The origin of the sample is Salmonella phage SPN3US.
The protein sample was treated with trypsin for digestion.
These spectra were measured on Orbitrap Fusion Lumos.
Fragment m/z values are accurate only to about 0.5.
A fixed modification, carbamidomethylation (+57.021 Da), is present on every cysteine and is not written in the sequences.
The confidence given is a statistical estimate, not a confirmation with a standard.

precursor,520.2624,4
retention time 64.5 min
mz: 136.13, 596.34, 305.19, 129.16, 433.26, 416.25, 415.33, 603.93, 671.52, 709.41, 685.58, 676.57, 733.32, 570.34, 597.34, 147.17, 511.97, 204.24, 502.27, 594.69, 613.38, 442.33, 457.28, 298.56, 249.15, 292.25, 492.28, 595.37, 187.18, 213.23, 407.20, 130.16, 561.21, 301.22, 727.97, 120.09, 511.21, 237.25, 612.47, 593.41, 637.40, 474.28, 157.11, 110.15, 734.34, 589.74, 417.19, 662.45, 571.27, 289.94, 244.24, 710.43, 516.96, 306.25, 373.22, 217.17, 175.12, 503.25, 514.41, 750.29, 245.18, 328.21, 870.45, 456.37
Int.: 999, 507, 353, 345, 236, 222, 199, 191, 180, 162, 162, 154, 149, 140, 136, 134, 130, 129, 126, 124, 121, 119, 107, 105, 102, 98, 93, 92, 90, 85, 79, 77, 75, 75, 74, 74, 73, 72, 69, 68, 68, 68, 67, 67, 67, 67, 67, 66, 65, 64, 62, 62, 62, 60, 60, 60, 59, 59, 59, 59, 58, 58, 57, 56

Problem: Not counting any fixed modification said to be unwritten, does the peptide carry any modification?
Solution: No, none to report.

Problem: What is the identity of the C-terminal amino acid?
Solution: K = lysine.

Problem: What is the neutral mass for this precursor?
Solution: Taking the proton mass 1.00728 off the m/z and then multiplying by 4 gives 2077.020 Da.

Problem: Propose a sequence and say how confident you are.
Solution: GVYHLYKDETYLYQTGK
Confidence: secure
Next best: none

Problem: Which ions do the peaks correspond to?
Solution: 147.17 -> y1 | 204.24 -> y2 | 305.19 -> y3 | 433.26 -> y4 | 217.17 -> y4++ | 596.34 -> y5 | 709.41 -> y6 | 157.11 -> b2 | 457.28 -> b4 | 570.34 -> b5 | 733.32 -> b6 | 603.93 -> b10++ | 685.58 -> b11++ | 187.18 -> y2-NH3 | 415.33 -> y4-H2O | 416.25 -> y4-NH3 | 676.57 -> b11-H2O++ | 292.25 -> a3 | 129.16 -> a2 or y1-H2O | 110.15 -> Imm-H | 136.13 -> Imm-Y | 417.19 -> y4-NH3 isotope | 571.27 -> b5 isotope | 597.34 -> y5 isotope | 710.43 -> y6 isotope | 734.34 -> b6 isotope

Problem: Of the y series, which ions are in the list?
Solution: y1, y2, y3, y4, y5 and y6.

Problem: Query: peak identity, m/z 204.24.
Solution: That peak, m/z 204.24, is y2: the last 2 residues (GK), charge 1+.

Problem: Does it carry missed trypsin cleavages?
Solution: 1, located after K7.